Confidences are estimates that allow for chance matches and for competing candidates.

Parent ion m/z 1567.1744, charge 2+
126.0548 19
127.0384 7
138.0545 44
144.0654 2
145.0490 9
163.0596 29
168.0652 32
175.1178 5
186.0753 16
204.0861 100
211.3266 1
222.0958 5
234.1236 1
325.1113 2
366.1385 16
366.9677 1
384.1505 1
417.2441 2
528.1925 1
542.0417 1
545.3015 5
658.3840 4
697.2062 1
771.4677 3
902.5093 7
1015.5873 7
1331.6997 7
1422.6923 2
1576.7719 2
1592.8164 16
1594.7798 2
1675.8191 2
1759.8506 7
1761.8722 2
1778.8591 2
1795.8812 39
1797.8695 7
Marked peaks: 175.12 -> y(1) +R, 417.24 -> y(3) +LE, 545.30 -> y(4) +Q, 658.38 -> y(5) +L, 771.47 -> y(6) +L, 902.51 -> y(7) +M, 1015.59 -> y(8) +I, 1331.70 -> y(11) +SND, 234.12 -> a(2), 138.05 -> ox HexNAc fragment, 144.07 -> ox HexNAc fragment, 168.07 -> ox HexNAc-2H2O, 186.08 -> ox HexNAc-H2O, 204.09 -> ox HexNAc, 366.14 -> ox HexHexNAc, 528.19 -> ox Hex2HexNAc, 1592.82 -> Y0, 1795.88 -> Y1
Proposed peptides:
1. N(HexNAc2Hex7)FSNDIMLLQLER (probable)
Mods: an N-glycan of composition HexNAc2Hex7 on N1; Elemental formula: C127H209N21O67S; Calculated monoisotopic mass: 3132.3313 Da; Explained intensity: 75%; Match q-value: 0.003; Neutral mass: 3132.334 Da; Residues the ladder does not order: N1-F2, S3-D5, L11-E12

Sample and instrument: Sample origin: Homo sapiens. Conditions of this sample: strain: peripheral blood mononuclear cells; material: whole cell lysate; extract: affinity pull-down on immobilised UNC0965 (biotinylated UNC0638). The digest was prepared with trypsin. Measurements were performed with Q Exactive as the instrument. The peak lists were processed by MaxQuant, which moves fragments of known charge to their 1+ m/z.